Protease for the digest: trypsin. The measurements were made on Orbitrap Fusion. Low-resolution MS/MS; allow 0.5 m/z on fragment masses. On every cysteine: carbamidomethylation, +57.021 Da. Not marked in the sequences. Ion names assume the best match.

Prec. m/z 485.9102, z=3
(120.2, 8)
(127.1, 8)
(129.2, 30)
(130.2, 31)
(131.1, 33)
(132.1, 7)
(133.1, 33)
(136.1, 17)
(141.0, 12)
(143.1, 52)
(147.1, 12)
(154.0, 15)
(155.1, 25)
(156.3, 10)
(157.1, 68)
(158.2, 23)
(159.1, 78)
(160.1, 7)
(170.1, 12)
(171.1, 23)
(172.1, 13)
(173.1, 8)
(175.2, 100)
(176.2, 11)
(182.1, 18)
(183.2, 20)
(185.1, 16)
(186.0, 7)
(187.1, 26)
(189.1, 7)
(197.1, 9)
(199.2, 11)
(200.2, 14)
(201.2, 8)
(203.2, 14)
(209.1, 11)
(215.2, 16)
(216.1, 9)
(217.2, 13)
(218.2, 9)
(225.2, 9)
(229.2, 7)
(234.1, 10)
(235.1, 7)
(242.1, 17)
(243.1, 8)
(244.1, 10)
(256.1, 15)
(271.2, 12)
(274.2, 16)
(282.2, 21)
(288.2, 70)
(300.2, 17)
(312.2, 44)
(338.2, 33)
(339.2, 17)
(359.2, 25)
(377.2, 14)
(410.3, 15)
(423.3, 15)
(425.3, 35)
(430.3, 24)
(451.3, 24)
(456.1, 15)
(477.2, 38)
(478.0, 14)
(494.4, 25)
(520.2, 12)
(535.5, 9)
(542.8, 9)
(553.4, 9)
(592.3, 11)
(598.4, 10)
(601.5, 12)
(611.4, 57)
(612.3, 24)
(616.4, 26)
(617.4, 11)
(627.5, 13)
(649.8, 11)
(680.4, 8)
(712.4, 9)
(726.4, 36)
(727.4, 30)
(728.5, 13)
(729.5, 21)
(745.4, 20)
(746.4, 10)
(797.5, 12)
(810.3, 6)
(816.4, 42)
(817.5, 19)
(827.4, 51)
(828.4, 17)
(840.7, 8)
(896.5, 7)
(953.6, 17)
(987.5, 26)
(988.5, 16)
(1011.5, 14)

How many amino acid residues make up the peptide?
Its length is 12 residues.

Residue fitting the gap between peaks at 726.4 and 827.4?
With a residue mass of 101.0, threonine (T) matches the gap of 101.0.

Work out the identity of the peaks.
  175.2 y(1)
  159.1 imm W
  157.1 y(1)-18 or y(2)^2
  611.4 y(4)
  827.4 y(6)
  312.2 y(2)
  726.4 y(5)
  425.3 y(3)
  338.2 b(4)-18
  987.5 y(7)
  494.4 y(7)^2
  451.3 b(5)-18
  612.3 y(4) iso1
  282.2 b(3)-17
  182.1 b(2)-18
  828.4 y(6) iso1
  988.5 y(7) iso1
  423.3 b(8)^2
  200.2 b(2)
  271.2 a(3)
  810.3 y(6)-17

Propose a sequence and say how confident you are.
1. QAVGICTDWLHR (prob. 99%)

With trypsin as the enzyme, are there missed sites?
No site was missed.